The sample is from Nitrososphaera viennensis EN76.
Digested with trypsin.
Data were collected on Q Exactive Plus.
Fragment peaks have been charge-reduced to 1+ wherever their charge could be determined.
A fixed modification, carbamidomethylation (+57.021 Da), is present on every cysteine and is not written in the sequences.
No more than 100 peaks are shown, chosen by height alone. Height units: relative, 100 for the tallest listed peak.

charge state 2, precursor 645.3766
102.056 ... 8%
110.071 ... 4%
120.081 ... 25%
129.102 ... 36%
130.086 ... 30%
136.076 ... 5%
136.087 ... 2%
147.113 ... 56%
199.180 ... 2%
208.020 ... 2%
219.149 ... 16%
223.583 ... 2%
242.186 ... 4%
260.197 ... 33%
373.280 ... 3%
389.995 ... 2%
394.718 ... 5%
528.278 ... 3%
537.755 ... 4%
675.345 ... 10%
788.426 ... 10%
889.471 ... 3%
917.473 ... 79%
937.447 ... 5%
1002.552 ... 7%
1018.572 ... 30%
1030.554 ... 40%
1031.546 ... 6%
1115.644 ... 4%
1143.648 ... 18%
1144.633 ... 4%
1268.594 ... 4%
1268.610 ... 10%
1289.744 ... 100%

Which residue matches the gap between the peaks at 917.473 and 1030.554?
Peak-to-peak difference 113.081; matches leucine or isoleucine (L/I), residue mass 113.084.

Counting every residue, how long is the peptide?
It contains 10 residues.

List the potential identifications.
RLEEFLELLK (99%)

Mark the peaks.
102.056 immonium E; 120.081 immonium F; 129.102 y1-18; 130.086 y1-17; 147.113 y1; 242.186 y2-18; 260.197 y2; 373.280 y3; 394.718 b6^2+; 528.278 b4; 675.345 b5; 788.426 b6; 889.471 a7; 917.473 b7; 1002.552 y8-18; 1030.554 b8; 1115.644 y9-18; 1143.648 b9; 1289.744 parent

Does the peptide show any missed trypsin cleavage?
Yes; the enzyme missed 1, after R1.

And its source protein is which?
Biotin-[acetyl-CoA-carboxylase] ligase (birA, A0A060HGX3), residues 12 to 21.

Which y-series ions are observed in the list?
y1, y2 and y3.

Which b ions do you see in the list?
b4, b5, b6, b7, b8 and b9.